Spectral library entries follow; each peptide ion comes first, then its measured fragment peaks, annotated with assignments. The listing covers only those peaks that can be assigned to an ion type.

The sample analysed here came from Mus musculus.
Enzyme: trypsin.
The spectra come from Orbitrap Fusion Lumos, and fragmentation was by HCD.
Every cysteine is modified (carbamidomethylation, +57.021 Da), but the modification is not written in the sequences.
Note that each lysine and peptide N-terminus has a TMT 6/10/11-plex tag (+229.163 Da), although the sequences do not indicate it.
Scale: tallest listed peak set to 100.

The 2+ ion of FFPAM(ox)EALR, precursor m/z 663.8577
158.092 4 y1-NH3
175.119 19 y1
230.170 29 intact tag
271.176 5 y2-NH3
309.156 3 y5-H2O++
349.244 18 a1
359.240 11 y3
377.239 25 b1
488.283 5 y4
496.312 18 a2
524.307 24 b2
631.858 100 precursor-CH4SO++
692.396 17 b4
739.409 26 y7-CH4SO
775.433 11 b5-CH4SO
886.477 19 y8-CH4SO
904.475 14 b6-CH4SO
975.512 12 b7-CH4SO
Probability correct: 99%

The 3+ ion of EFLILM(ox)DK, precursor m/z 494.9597
120.081 3 F immonium
230.170 15 intact tag
263.070 1 M(ox)D internal
287.674 7 y3-CH4SO++
319.673 2 y3++
331.218 3 a1
359.213 20 b1
376.276 31 y1
473.293 2 y2-H2O
478.287 11 a2
491.303 32 y2
506.282 67 b2
574.340 33 y3-CH4SO
591.371 19 a3
619.366 100 b3
638.339 13 y3
687.424 18 y4-CH4SO
704.455 7 a4
732.450 37 b4
751.423 4 y4
845.534 4 b5
Probability correct: 99%

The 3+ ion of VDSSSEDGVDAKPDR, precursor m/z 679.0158
175.119 54 y1
230.170 65 intact tag
301.244 14 a1
329.239 16 b1
370.172 17 y3-NH3
387.199 23 y3
408.251 99 y5++
429.302 11 AK internal
444.266 41 b2
531.298 11 b3
543.809 100 y8++
601.323 11 y9++
618.330 17 b4
641.382 13 DAKP internal
673.013 15 precursor-H2O+++
705.362 15 b5
796.392 27 y13++
815.493 25 y5
824.925 23 b12++
834.403 22 b6
853.905 19 y14++
913.493 13 y6-NH3
930.518 17 y6
930.963 30 b14++
949.431 82 b7
1006.452 33 b8
1086.609 16 y8
1105.521 10 b9
1220.547 50 b10
1706.797 9 y14
Probability correct: 99%

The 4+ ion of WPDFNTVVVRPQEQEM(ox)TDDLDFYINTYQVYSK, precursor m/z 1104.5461
120.081 22 F immonium
136.076 31 Y immonium
230.170 43 intact tag
376.276 28 y1
388.255 13 a1
416.250 42 b1
463.308 50 y2
626.372 100 y3
628.330 33 b3
722.402 28 b10++
725.440 57 y4
836.473 14 y5-NH3
853.498 37 y5
899.478 14 b13++
963.507 14 b14++
990.488 12 b6
1016.562 29 y6
1028.029 25 b15++
1028.531 39 b15++ isotope
1101.547 13 b16++
1102.048 23 b16++ isotope
1117.609 15 y7
1214.628 10 y8-NH3
1231.653 27 y8
1267.098 19 b19++
1267.599 36 b19++ isotope
1381.153 22 b21++
1381.653 55 b21++ isotope
Probability correct: 99%

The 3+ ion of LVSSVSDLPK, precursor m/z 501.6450
187.108 1 VS internal
203.066 2 SD internal
230.170 17 intact tag
237.168 20 y2++
315.259 4 a1
343.254 16 b1
376.276 30 y1
414.328 2 a2
442.323 16 b2
455.317 1 y2-H2O
473.328 100 y2
511.344 6 b3-H2O
529.355 15 b3
586.413 3 y3
588.392 6 a4
598.376 26 b4-H2O
616.387 43 b4
687.460 4 a5
697.444 4 b5-H2O
701.439 2 y4
715.455 11 b5
784.476 4 b6-H2O
788.471 2 y5
802.486 5 b6
899.503 5 b7-H2O
917.513 56 b7
Probability correct: 99%